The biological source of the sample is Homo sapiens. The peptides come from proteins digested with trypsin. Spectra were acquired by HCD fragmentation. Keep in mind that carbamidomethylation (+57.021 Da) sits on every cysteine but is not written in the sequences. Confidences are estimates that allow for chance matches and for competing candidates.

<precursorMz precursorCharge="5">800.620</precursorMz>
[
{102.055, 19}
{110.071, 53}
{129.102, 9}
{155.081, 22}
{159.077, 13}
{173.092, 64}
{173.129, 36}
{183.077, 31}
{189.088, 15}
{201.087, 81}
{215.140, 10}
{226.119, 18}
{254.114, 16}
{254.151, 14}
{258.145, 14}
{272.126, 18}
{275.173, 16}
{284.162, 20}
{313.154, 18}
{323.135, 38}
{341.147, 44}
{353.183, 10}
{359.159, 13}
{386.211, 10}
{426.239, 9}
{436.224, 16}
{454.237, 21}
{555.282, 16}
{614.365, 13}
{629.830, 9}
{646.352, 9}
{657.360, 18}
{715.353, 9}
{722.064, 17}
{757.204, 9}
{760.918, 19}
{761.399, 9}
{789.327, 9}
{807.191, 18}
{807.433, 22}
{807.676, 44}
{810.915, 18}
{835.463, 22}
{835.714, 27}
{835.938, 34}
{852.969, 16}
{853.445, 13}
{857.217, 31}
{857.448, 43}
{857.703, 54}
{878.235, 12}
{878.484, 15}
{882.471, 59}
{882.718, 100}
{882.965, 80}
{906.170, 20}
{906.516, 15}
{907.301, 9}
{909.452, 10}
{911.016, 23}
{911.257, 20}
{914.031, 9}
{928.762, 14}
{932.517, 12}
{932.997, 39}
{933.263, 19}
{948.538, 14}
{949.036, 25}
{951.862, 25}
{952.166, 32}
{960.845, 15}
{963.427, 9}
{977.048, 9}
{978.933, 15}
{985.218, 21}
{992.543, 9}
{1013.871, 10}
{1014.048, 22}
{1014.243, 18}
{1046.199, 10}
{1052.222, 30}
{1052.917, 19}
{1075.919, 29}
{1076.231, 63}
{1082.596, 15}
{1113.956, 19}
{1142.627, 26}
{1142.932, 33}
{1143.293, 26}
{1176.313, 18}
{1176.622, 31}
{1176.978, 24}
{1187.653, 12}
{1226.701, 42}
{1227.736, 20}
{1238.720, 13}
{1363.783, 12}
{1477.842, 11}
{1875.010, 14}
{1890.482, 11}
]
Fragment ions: y2 +QK (275.173); y11 (1226.701); y12 +H (1363.783); y17++ (948.538); y18++ +M (1014.048); y19+++ +H (722.064); y21++ +PL (1187.653); y24+++ +LQT (906.170); y25+++ +H (951.862); y27+++ +SV (1013.871); y28+++ +D (1052.222); y29+++ +A (1075.919); y31+++ +SL (1142.627); y32+++ +T (1176.313); b2 +EA (201.087); b3 +A (272.126); b4 +S (359.159); y1-H2O (129.102); y2-NH3 (258.145); y3-H2O (386.211); y35-H2O++ (1890.482); b2-H2O (183.077); b3-H2O (254.114); b4-H2O (341.147); b5-H2O (454.237); b6-H2O (555.282); b18-NH3++ (909.452); a1 (102.055); a2 (173.092); imm H (110.071); y17++ M+1 (949.036)
Shortlist:
- EAASLTSLADSVHLQTPLHMAIAYNHPDVVSVILEQK via the M+1 peak, 0.90
Chemical formula: C177H285N47O56S
Calculated mass: 3997.0619 Da
Taxon: Homo sapiens
Neutral mass: 3998.064 Da (M+1 peak)
Order not fixed by the main ion series: E1-A2, S7-L8, S11-V12, L14-T16, P17-L18, A21-N25, P27-E35, Q36-K37